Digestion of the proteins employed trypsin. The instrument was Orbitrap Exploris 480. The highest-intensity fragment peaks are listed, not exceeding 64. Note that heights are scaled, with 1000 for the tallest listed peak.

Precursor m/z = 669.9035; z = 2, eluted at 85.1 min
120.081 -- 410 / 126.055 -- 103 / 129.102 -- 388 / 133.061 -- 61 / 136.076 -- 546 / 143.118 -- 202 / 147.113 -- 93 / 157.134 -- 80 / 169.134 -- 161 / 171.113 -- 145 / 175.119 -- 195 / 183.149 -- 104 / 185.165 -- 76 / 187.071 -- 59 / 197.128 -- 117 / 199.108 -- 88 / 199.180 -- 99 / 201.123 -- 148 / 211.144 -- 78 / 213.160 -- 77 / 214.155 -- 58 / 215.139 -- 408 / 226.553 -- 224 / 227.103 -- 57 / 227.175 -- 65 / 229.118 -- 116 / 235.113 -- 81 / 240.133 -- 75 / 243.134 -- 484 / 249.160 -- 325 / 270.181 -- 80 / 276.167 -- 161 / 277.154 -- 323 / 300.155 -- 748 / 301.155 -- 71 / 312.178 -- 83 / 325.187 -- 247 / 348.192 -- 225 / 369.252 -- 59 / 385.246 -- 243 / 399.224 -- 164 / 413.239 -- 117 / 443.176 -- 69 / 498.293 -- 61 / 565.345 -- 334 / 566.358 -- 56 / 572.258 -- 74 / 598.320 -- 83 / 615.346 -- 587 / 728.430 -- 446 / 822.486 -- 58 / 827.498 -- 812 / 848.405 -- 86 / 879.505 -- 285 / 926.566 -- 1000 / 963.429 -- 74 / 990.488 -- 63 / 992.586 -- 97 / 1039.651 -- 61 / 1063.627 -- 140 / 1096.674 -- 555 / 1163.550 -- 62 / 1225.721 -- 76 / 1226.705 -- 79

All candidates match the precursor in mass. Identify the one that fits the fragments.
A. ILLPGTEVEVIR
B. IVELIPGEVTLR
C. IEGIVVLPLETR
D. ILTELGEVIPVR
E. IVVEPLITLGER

Pick C, IEGIVVLPLETR.

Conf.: confident, 99%
Fragment assignments:
m/z 926.566: y8
m/z 827.498: y7
m/z 300.155: b3
m/z 615.346: y5
m/z 1096.674: y10
m/z 243.134: b2
m/z 728.430: y6
m/z 215.139: a2
m/z 385.246: a4
m/z 143.118: int. GI-CO
m/z 175.119: y1
m/z 399.224: int. EGIV
m/z 276.167: y2
m/z 171.113: int. GI
m/z 413.239: b4
m/z 183.149: int. LP-CO
m/z 598.320: y5-NH3
m/z 270.181: int. GIV
m/z 211.144: int. LP
m/z 213.160: int. IV
m/z 1225.721: y11
m/z 185.165: int. IV-CO
m/z 1039.651: y9
m/z 187.071: int. EG
m/z 369.252: int. GIVV